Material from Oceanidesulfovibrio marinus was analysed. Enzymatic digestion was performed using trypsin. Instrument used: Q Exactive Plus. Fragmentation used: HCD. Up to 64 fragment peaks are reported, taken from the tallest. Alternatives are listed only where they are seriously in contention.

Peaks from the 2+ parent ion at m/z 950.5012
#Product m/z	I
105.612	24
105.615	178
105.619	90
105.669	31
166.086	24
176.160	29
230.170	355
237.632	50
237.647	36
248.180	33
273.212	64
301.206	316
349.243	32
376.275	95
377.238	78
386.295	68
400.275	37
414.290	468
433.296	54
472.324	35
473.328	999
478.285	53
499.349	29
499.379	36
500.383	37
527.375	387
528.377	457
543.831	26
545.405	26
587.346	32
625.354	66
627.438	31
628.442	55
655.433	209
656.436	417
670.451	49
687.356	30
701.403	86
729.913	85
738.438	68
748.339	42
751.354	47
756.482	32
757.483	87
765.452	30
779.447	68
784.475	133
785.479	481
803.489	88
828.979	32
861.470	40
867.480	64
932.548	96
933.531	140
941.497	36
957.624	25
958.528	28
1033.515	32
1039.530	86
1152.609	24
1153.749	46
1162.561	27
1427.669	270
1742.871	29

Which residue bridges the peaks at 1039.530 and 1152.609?
Delta = 113.079; match: leucine or isoleucine (L/I) (residue mass 113.084).

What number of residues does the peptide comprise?
It contains 12 residues.

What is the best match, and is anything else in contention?
- [TMT6plex]-FTFIEGDIC[Carbamidomethyl]DPK[TMT6plex] (high, 99%)

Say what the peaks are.
376.28 (y1 +K[TMT6plex]), 473.33 (y2 +P), 861.47 (y5 +IC[Carbamidomethyl]D), 1033.52 (y7 +GD), 1162.56 (y8 +E), 377.24 (b1 +[TMT6plex]-F), 478.29 (b2 +T), 625.35 (b3 +F), 738.44 (b4 +I), 867.48 (b5 +E), 1039.53 (b7 +GD), 1152.61 (b8 +I), 1427.67 (b10 +C[Carbamidomethyl]D), 349.24 (a1), 941.50 (precursor-H2O²⁺), 230.17 (intact tag)

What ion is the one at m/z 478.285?
m/z 478.285 is b2: the first 2 residues (FT), charge 1+.

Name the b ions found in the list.
b1, b2, b3, b4, b5, b7, b8 and b10.